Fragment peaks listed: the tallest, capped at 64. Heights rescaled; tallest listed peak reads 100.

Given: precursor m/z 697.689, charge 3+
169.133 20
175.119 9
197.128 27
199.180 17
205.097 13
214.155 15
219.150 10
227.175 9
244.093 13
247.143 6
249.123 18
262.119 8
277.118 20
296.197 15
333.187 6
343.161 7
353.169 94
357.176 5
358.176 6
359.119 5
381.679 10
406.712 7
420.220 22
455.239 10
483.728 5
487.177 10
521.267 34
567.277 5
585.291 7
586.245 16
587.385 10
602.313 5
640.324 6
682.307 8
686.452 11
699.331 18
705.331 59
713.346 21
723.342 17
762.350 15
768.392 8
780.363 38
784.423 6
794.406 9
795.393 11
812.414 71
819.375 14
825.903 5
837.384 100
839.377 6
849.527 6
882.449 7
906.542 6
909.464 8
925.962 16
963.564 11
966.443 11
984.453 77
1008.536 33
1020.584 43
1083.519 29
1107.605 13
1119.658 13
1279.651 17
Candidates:
#1 LIDQDQVPVVFGGW[Oxidation]TSASR	probable
Mods: oxidation on W14
Chemical formula: C93H143N25O30
Calculated monoisotopic mass: 2090.0433 Da
Matched intensity: 77%
Cleavages seen: 14 of 18
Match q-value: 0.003
Order not fixed by the main ion series: D3-D5, A17-S18
Fragment annotation: 175.12 [y1], 333.19 [y3], 420.22 [y4], 521.27 [y5], 723.34 [y6], 780.36 [y7], 837.38 [y8], 984.45 [y9], 1083.52 [y10], 1279.65 [y12], 640.32 [y12^2], 227.18 [b2], 585.29 [b5], 713.35 [b6], 812.41 [b7], 909.46 [b8], 1008.54 [b9], 1107.61 [b10], 705.33 [y6-18], 353.17 [y6-18^2], 762.35 [y7-18], 381.68 [y7-18^2], 819.38 [y8-18], 966.44 [y9-18], 483.73 [y9-18^2], 567.28 [b5-18], 794.41 [b7-18], 795.39 [b7-17], 199.18 [a2], 784.42 [a7], 169.13 [internal VP-28], 197.13 [internal VP], 205.10 [internal FG], 219.15 [internal VF-28], 244.09 [internal DQ], 247.14 [internal VF], 262.12 [internal FGG], 296.20 [internal VPV], 343.16 [internal DQV], 357.18 [internal IDQ], 359.12 [internal DQD], 487.18 [internal DQDQ]

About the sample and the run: Conditions of this sample: organism: Synechococcus; treatment: cyanophage infection. The digestion used trypsin. Run on Q Exactive, fragmented with HCD.